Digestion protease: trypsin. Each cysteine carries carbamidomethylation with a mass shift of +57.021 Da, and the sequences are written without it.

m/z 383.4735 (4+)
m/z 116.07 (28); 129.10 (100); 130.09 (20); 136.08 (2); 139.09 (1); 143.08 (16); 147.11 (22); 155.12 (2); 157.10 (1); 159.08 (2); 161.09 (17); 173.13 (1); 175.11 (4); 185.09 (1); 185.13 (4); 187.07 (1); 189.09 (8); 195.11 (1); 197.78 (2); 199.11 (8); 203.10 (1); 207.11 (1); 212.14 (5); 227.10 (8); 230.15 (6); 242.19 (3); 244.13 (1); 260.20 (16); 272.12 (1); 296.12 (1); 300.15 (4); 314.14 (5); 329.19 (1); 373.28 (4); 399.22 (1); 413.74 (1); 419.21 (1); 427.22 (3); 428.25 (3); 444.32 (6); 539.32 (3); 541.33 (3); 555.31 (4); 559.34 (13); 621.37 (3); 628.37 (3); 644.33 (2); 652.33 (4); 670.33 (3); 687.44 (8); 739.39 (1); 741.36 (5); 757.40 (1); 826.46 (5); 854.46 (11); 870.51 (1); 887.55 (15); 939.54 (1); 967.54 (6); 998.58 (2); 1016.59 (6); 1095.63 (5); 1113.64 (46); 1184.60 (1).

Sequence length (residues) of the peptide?
Length: 14 residues.

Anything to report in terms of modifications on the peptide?
No reportable modification.

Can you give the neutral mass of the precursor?
With 1.00728 as the proton mass, (m/z − 1.00728) × 4 = 1529.865 Da.

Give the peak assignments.
- 129.10: y1-H2O
- 130.09: y1-NH3
- 147.11: y1
- 159.08: int. DA-CO
- 161.09: a2
- 175.11: int. TT-CO
- 185.09: int. TT-H2O
- 185.13: int. AI
- 187.07: int. DA
- 189.09: b2
- 199.11: int. PE-CO
- 203.10: int. TT
- 212.14: int. TK-H2O
- 227.10: int. PE
- 230.15: int. TK
- 242.19: y2-H2O
- 244.13: int. KD
- 260.20: y2
- 272.12: b3-H2O
- 296.12: int. PES-H2O
- 300.15: int. DAI
- 314.14: int. PES
- 373.28: y3
- 427.22: int. PESL
- 428.25: int. TTKP
- 541.33: y5-H2O
- 555.31: int. PESLK
- 559.34: y5
- 621.37: y11 2+
- 644.33: b6
- 687.44: y6
- 887.55: y8
- 998.58: y9-H2O
- 1016.59: y9
- 1095.63: y10-H2O

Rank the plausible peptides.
{"STTKPESLKDAILK": 0.99}

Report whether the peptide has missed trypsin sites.
The chain stayed uncut after K9, which makes 1.

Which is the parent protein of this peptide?
Glutathione peroxidase (SMACR_06594, A0A8S8ZXK0), residues 207 to 220.

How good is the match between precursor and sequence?
The calculated m/z equals 383.4739; accordingly, the error equals -1.0 ppm.